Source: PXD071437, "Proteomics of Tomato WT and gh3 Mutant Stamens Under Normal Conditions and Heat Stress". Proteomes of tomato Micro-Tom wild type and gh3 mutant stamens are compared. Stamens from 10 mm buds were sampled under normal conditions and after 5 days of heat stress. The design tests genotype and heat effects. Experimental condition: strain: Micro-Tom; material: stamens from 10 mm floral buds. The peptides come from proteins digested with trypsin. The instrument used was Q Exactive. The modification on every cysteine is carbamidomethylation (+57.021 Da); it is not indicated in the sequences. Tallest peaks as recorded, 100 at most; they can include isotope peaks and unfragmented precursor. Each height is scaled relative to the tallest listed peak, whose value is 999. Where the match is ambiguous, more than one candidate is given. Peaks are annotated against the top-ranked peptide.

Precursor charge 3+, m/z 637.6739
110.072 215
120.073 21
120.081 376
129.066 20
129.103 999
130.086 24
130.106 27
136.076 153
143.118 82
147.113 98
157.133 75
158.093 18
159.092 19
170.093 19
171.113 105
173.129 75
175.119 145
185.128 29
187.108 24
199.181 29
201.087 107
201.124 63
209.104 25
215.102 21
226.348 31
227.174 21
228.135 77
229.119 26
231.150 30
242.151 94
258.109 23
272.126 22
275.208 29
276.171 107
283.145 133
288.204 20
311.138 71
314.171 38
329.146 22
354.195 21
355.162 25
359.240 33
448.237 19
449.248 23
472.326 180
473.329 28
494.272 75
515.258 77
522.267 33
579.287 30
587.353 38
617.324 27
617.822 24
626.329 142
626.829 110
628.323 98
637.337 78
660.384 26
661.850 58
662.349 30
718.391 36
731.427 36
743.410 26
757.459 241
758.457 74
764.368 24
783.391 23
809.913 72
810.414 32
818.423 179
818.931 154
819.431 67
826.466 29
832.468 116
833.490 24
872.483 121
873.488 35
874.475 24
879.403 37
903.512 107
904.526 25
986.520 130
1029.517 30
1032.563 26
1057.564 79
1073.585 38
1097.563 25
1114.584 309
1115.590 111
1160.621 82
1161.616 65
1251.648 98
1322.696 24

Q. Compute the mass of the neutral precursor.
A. Computed: 1910.000 Da. Method: (m/z − 1.00728) × 3.

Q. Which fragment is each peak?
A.
immonium H 110.072
immonium F 120.081
internal-GA 129.066
internal-GL-CO 143.118
internal-LA-CO 157.133
y1-NH3 158.093
internal-GL 171.113
y1 175.119
internal-LA 185.128
internal-AE 201.087
internal-LD-CO 201.124
internal-AH 209.104
internal-LD 229.119
b2 276.171
y2 288.204
internal-AEL 314.171
y3 359.240
y4 472.326
y4 isotope 473.329
y5 587.353
y12-H2O(2+) 617.324
y12-H2O(2+) isotope 617.822
y12(2+) 626.329
y12(2+) isotope 626.829
b6 660.384
y13(2+) 661.850
y13(2+) isotope 662.349
y14(2+) 718.391
y7 757.459
y7 isotope 758.457
y16-NH3(2+) 809.913
y16-NH3(2+) isotope 810.414
y16(2+) 818.423
y16(2+) isotope 818.931
y16(2+) 2nd isotope 819.431
y8 872.483
y8 isotope 873.488
y9 986.520
y10 1057.564
y11-NH3 1097.563
y11 1114.584
y11 isotope 1115.590
y12 1251.648
y13 1322.696

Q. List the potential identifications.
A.
  FKAELAHGANN[+0.9840]GLDIALR (98%)

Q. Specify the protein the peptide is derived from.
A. Cytosolic ascorbate peroxidase 1 (APX1, Q3I5C4), residues 62 to 79.

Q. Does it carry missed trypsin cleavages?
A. 1 altogether: after K2.

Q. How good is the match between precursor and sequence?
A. Calculated m/z: 637.6743; error: -0.6 ppm.

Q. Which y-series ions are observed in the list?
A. y1, y2, y3, y4, y5, y7, y8, y9, y10, y11, y12, y13, y14 and y16.